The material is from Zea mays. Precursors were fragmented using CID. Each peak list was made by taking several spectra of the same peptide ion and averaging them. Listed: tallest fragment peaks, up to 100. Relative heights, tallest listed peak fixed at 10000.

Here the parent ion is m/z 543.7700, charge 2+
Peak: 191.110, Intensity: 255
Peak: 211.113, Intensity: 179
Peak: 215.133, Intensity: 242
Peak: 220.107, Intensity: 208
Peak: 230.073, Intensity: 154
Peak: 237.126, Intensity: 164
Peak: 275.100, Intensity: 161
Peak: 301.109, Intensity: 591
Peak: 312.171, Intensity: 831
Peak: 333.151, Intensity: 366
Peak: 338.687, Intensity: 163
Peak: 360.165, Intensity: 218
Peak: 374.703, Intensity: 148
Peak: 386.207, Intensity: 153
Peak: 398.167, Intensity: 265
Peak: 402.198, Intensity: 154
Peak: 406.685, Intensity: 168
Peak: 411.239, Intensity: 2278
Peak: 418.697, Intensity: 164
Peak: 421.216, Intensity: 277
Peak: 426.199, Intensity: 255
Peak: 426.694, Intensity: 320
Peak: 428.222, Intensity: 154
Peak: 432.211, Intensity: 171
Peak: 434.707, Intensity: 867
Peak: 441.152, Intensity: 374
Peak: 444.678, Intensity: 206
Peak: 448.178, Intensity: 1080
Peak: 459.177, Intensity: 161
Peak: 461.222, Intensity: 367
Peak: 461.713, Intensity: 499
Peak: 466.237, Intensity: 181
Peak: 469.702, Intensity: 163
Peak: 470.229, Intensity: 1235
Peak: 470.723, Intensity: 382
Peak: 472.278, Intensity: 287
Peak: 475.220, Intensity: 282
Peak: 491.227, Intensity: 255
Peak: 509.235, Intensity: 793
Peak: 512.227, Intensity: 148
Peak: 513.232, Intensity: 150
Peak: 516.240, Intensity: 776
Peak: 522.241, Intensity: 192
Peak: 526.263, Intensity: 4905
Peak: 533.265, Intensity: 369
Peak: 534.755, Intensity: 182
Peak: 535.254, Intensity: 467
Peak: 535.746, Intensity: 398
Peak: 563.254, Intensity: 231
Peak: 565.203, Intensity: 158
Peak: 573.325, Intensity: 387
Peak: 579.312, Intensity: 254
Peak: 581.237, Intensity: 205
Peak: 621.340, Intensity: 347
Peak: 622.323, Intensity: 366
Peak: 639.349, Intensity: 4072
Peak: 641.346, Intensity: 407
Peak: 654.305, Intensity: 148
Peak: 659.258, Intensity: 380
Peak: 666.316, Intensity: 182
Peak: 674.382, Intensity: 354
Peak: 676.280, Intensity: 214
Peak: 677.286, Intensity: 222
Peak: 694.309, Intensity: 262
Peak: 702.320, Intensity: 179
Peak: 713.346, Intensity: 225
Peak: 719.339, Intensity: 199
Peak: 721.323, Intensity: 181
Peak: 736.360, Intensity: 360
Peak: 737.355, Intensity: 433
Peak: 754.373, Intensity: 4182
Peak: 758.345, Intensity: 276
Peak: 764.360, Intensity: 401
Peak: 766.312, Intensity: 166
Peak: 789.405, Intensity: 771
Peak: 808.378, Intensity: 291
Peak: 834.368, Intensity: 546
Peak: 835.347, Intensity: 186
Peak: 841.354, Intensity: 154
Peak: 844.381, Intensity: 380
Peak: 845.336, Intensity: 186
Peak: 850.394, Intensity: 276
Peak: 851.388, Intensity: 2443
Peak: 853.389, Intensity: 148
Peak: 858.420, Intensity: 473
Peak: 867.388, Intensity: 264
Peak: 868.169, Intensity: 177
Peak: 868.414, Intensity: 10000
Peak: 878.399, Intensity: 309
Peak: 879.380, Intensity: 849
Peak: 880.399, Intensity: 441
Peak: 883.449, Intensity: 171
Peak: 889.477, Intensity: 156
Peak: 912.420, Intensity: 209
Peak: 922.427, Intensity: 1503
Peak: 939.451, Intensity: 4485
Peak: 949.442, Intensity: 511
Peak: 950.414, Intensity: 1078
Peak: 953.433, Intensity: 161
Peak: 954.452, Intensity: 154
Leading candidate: FANDLDVHR (almost certain, 99%)
Mods: none
Elemental formula: C47H71N15O15
Calculated mass: 1085.5254 Da
Bond coverage: 7 of 8
Order not shown by the fragments: H8-R9
What each peak is: [(230.07, "internal-ND"), (301.11, "internal-AND"), (312.17, "y2"), (333.15, "b3"), (411.24, "y3"), (426.20, "y7-NH3(2+)"), (434.71, "y7(2+)"), (448.18, "b4"), (461.22, "y8-H2O(2+)"), (461.71, "y8-NH3(2+)"), (470.23, "y8(2+)"), (470.72, "y8(2+)+i"), (509.24, "y4-NH3"), (526.26, "y4"), (534.76, "precursor-H2O(2+)"), (535.25, "precursor-NH3(2+)"), (535.75, "precursor-NH3(2+)+i"), (621.34, "y5-H2O"), (622.32, "y5-NH3"), (639.35, "y5"), (659.26, "b6-NH3"), (676.28, "b6"), (736.36, "y6-H2O"), (737.36, "y6-NH3"), (754.37, "y6"), (850.39, "y7-H2O"), (851.39, "y7-NH3"), (868.41, "y7"), (922.43, "y8-NH3"), (939.45, "y8")]